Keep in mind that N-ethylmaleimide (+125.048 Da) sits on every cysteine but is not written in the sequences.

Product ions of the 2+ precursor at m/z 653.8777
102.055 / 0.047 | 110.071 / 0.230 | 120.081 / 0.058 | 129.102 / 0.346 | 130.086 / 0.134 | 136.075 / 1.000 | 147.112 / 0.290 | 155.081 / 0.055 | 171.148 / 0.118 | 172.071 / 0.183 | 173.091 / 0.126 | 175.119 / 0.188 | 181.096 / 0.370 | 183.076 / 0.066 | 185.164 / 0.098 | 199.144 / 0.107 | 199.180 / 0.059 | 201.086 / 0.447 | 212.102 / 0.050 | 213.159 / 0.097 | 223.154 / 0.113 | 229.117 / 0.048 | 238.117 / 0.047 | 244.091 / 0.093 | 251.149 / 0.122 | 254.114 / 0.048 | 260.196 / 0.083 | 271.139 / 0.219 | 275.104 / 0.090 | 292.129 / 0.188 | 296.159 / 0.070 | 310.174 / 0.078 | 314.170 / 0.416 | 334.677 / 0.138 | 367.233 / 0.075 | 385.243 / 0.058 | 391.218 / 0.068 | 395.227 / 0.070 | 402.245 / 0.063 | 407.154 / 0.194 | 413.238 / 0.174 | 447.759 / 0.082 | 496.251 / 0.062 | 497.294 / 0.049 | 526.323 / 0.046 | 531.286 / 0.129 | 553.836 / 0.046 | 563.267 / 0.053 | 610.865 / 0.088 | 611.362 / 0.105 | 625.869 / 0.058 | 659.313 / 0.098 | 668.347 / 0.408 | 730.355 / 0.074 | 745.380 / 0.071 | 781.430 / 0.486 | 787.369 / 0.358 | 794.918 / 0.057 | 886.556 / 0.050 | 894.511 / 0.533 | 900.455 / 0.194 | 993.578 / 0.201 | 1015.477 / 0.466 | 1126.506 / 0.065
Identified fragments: 175.119: y1; 402.245: y3; 531.286: y4; 668.347: y5; 334.677: y5(2+); 781.430: y6; 391.218: y6(2+); 894.511: y7; 447.759: y7(2+); 993.578: y8; 497.294: y8(2+); 553.836: y9(2+); 201.086: b2; 314.170: b3; 413.238: b4; 526.323: b5; 183.076: b2-H2O; 296.159: b3-H2O; 395.227: b4-H2O; 102.055: a1; 173.091: a2; 385.243: a4; 110.071: imm. H
What it could be:
1. EALVIIHENIR (confident, 99%)
Molecular formula: C58H99N17O17
Calculated mass: 1305.7405 Da
Precursor mass error: +0.3 ppm
Share of listed intensity explained: 40%
Backbone bonds with an ion: 8 of 10
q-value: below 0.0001
Likely interfering peptide: YQDLGAYYSAR [z=2] - 292.129: b2; 407.154: b3; 496.251: y4; 659.313: y5; 787.369: y7; 900.455: y8; 1015.477: y9

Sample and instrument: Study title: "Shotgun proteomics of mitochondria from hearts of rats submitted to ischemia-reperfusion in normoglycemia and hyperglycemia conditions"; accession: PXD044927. Taxon: Rattus norvegicus. Sample details: material: cardiac mitochondria; treatment: ex vivo ischemia-reperfusion; medium: hyperglycemic Krebs-Henseleit buffer. The digesting enzyme was trypsin. Instrument of acquisition: Q Exactive HF.